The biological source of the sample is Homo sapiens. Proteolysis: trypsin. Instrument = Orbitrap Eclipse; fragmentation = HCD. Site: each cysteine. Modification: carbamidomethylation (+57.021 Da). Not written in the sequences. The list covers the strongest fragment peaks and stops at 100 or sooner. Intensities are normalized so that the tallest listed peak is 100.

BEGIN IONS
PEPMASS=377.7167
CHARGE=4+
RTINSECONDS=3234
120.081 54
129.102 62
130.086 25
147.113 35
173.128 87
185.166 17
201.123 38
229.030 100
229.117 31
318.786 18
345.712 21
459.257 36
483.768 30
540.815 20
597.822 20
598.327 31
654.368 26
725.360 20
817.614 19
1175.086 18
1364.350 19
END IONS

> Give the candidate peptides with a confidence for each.
- TVLDILKEHPSQK 0.99

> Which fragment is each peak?
a2	173.128
y1-H2O	129.102
b2	201.123
y4	459.257
y1	147.113
int. LD	229.117
y8²⁺	483.768
y11²⁺	654.368
y1-NH3	130.086
y10²⁺	597.822
y6	725.360

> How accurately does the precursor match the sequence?
m/z calculated: 377.7174. Resulting error: -1.9 ppm.

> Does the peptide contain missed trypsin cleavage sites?
Count: 1. Location: after K7.

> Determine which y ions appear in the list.
y1, y4, y6, y8, y10 and y11.